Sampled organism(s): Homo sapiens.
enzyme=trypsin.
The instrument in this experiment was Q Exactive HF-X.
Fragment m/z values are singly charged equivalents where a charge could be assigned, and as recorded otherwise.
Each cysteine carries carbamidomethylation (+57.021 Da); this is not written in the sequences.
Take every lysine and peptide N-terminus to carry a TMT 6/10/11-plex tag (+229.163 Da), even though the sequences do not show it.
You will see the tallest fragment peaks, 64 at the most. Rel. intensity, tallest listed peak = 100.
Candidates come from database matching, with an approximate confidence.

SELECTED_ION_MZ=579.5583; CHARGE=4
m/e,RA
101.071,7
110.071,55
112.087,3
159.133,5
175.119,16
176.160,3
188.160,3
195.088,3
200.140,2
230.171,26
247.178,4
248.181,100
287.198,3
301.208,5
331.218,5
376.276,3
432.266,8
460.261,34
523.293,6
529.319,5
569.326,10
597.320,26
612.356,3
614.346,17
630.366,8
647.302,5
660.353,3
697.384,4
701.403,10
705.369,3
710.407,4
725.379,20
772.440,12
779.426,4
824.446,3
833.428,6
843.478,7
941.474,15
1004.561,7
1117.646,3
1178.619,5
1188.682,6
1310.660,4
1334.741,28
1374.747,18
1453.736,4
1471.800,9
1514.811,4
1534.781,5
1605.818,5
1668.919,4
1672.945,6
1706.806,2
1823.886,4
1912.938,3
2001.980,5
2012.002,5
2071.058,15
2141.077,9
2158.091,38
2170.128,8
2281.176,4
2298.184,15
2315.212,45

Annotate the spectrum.
H immonium 110.071
parent+ 2315.212
cleaved tag 230.171
b9+ 1374.747
y1+ 175.119
y7+ 941.474
b8++ 630.366
b5+ 1004.561
b7+ 1188.682
b4+ 647.302
b10+ 1534.781
b1+ 301.208
y2+ 331.218
b11+ 1605.818
y5+ 710.407
y12+ 1668.919
b6+ 1117.646
R-NH3 immonium 112.087

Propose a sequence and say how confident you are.
AACDKLAADCAHELRR
Confidence: secure, 99%

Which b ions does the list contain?
b1, b4, b5, b6, b7, b8, b9, b10 and b11.

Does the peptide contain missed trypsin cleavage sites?
Uncut after K5 and R15; total 2.